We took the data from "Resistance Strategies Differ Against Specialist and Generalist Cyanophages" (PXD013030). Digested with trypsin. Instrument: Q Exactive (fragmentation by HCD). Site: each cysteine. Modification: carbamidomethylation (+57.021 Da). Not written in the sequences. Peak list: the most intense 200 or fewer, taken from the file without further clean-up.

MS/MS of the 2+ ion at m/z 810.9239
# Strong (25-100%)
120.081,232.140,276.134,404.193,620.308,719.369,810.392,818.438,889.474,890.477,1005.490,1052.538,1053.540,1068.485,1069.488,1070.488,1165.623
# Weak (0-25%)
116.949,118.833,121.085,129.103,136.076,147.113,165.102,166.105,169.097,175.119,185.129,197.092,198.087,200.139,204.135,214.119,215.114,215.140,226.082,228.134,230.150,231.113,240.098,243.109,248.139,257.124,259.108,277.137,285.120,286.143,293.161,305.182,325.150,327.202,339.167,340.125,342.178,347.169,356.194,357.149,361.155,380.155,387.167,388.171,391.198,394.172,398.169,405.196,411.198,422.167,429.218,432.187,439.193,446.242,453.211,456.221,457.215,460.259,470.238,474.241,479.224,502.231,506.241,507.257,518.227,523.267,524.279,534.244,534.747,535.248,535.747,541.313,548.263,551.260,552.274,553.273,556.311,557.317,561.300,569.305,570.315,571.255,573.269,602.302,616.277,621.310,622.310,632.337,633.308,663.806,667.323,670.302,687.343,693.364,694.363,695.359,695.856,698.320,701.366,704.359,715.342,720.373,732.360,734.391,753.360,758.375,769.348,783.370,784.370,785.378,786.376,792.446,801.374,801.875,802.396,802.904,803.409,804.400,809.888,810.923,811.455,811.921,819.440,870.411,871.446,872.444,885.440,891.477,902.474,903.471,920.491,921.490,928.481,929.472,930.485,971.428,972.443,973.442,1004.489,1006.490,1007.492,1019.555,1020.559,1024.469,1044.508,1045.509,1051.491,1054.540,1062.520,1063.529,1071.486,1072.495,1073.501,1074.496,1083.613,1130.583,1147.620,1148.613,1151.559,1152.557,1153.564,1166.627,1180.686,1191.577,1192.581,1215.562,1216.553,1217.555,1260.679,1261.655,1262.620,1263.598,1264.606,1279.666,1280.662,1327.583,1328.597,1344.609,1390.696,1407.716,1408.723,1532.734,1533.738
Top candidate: VNM(+15.99)LQVQVGM(+15.99)LASAK (prob. 0.90)
Chemical formula: C68H121N19O22S2
Monoisotopic mass: 1619.8375 Da
Backbone bonds with an ion: 8 of 14
Measured neutral mass: 1619.833 Da
Residues the ladder does not order: V1-N2, Q7-V8, G9-A12, S13-A14
Fragment matches:
y1: 147.113
y3: 305.182
y7: 693.364
y9: 920.491
y10: 1019.555
y11: 1147.620
y12: 1260.679
y13: 1407.716
y13^2: 704.359
b2: 214.119
b3: 361.155
b4: 474.241
b5: 602.302
b6: 701.366
b8: 928.481
y1-18: 129.103
y2-18: 200.139
y9-18: 902.474
y9-17: 903.471
y11-64: 1083.613
y11-17: 1130.583
y13-17: 1390.696
y13-18^2: 695.359
b2-17: 197.092
b4-18: 456.221
b4-17: 457.215
a4: 446.242
p^2: 810.923
y7 M+1: 694.363
y13-18^2 M+1: 695.856
y9 M+1: 921.490
y10 M+1: 1020.559
y11 M+1: 1148.613
y13 M+1: 1408.723
Probable second peptide in the scan: FQQFPGMYPTM(+15.99)AGK, 2+, precursor 809.87. Ions: y2 204.135, b2 276.134, b3 404.193, b4 551.260, y6 620.308, y7 783.370, y9 971.428, y10 1068.485, y11 1215.562